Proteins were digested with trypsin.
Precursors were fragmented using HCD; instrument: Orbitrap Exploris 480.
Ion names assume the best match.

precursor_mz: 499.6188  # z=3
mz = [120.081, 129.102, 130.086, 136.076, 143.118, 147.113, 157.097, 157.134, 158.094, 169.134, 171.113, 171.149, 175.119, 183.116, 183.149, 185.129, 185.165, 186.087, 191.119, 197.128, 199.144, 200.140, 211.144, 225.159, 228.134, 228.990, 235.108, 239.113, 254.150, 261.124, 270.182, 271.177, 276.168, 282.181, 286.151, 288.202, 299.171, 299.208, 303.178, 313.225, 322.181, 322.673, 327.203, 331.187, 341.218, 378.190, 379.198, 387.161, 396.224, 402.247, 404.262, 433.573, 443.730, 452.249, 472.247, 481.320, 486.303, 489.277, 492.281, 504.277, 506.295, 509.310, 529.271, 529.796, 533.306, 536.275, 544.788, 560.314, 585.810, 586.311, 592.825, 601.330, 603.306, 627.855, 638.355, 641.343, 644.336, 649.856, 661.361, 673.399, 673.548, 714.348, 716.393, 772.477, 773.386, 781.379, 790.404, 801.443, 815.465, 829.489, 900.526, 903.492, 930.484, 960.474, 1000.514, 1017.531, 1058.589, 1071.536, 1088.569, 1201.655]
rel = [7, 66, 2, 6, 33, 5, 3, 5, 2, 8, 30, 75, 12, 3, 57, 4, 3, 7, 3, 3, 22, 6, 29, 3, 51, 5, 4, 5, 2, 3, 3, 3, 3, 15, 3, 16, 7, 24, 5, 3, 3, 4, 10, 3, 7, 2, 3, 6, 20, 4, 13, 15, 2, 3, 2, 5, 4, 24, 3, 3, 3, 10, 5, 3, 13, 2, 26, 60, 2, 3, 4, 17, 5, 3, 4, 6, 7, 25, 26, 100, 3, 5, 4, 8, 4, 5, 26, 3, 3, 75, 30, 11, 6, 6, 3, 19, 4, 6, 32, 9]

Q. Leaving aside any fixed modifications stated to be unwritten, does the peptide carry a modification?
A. No.

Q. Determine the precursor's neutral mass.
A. 1495.835 Da [(m/z − 1.00728) × 3].

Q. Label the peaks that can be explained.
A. y1 at 147.11; y3 at 404.26; y4 at 533.31; y5 at 661.36; y5^2 at 331.19; y6 at 790.40; y7 at 903.49; y7^2 at 452.25; y8 at 1017.53; y9 at 1088.57; y9^2 at 544.79; y10 at 1201.66; y10^2 at 601.33; y11^2 at 649.86; y11^3 at 433.57; b2 at 199.14; y1-18 at 129.10; y1-17 at 130.09; y5-17 at 644.34; y5-18^2 at 322.18; y5-17^2 at 322.67; y6-17 at 773.39; y7-17^2 at 443.73; y8-17 at 1000.51; y9-17 at 1071.54; y9-17^2 at 536.28; y11-17^2 at 641.34; a2 at 171.15; int(PLA) at 282.18; int(LAN) at 299.17; int(PLAN) at 396.22; int(PLANL) at 509.31; int(PLANLE) at 638.36

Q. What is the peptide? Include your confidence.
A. {"VVPLANLEQETRK": "99%"}
Apparently also in the isolation window: VAGVLASVGAR/2 at m/z 500.30, with b2 at 171.11; y1 at 175.12; b3 at 228.13; y3 at 303.18; b4 at 327.20; y4 at 402.25; y5 at 489.28; y6 at 560.31; y7 at 673.40; y9 at 829.49; y10 at 900.53